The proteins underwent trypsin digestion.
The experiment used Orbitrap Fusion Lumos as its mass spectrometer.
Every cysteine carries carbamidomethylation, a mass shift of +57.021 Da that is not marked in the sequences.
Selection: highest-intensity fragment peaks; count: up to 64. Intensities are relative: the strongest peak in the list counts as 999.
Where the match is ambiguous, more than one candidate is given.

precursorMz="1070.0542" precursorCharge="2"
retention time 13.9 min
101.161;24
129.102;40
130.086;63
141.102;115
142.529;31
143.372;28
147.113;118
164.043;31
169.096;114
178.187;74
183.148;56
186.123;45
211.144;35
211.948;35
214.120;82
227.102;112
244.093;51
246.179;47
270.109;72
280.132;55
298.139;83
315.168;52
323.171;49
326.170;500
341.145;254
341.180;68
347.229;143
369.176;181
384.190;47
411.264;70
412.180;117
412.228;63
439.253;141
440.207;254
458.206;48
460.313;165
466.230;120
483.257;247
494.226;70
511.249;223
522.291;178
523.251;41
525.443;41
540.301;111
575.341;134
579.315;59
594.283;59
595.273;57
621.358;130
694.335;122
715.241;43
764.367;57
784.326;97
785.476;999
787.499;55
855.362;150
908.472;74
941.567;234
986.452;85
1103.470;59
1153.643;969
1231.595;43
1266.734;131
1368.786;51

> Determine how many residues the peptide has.
20 residues.

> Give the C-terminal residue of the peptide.
It is lysine (K).

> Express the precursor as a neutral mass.
2138.094 Da, from (m/z − 1.00728) × 2.

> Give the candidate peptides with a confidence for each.
APENVTCTIPDGVPIDITVK
Confidence in the match: confident, 99%

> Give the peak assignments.
129.102 y1-H2O+, 130.086 y1-NH3+, 141.102 a2+, 147.113 y1+, 169.096 b2+, 183.148 internal IP-CO, 186.123 internal NV-CO, 211.144 internal IP, 214.120 internal NV, 227.102 internal PE, 244.093 internal EN, 246.179 y2+, 270.109 internal PDG, 280.132 b3-H2O+, 298.139 b3+, 315.168 internal NVT, 326.170 internal IPD, 341.145 internal PEN, 347.229 y3+, 369.176 internal PDGV, 384.190 a4+, 412.180 b4+, 439.253 internal PIDI, 460.313 y4+, 466.230 internal PDGVP, 483.257 a5+, 494.226 b5-NH3+, 511.249 b5+, 540.301 internal PIDIT, 575.341 y5+, 579.315 internal PDGVPI, 594.283 b6-H2O+, 595.273 b6-NH3+, 785.476 y7+, 855.362 b8-H2O+, 941.567 y9+, 986.452 b9+, 1153.643 y11+, 1266.734 y12+

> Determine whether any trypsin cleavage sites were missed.
It has none.